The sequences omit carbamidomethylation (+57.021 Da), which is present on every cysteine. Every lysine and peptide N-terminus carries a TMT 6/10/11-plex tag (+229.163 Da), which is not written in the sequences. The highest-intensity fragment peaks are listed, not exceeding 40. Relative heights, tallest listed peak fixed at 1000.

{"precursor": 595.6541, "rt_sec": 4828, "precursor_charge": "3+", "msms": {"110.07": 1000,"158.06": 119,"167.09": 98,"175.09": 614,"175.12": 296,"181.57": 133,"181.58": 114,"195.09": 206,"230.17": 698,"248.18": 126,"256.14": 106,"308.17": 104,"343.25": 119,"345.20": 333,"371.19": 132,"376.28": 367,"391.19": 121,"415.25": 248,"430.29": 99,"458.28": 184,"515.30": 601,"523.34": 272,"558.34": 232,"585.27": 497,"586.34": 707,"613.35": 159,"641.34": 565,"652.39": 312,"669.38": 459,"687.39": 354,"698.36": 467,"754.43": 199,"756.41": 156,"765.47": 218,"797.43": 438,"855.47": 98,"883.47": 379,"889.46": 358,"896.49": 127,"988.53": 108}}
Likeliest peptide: DLGATW(ox)VVLGHSER, probability 0.90
Modifications: oxidation on W6
Molecular formula: C76[13C]4H126N21[15N]O24
Theoretical neutral mass: 1783.9420 Da
Precursor error: -0.8 ppm
Backbone bonds with an ion: 11 of 13
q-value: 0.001
Marked peaks:
- 110.07: Imm-H
- 167.09: internal-GH-CO
- 175.12: y1
- 195.09: internal-GH
- 230.17: tag ion
- 308.17: internal-LGH
- 345.20: b1
- 391.19: y3
- 430.29: a2
- 458.28: b2
- 515.30: b3
- 558.34: a4
- 585.27: y5
- 586.34: b4
- 669.38: b5-H2O
- 687.39: b5
- 698.36: y6
- 797.43: y7
- 889.46: b6
- 896.49: y8
- 988.53: b7

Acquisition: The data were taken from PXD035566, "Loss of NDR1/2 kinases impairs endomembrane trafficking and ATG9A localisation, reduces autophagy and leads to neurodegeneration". Species: Mus musculus. Recorded for this sample: strain: C57BL/6J background; material: hippocampus; time: postnatal day 20; extract: total proteome (phospho-enrichment flow-through), high-pH reversed-phase fraction; tmt mix: 5 control and 5 Ndr1/2 double knockout hippocampi; fraction: high-pH fraction 4. Protease: trypsin. Measured on Orbitrap Eclipse (HCD).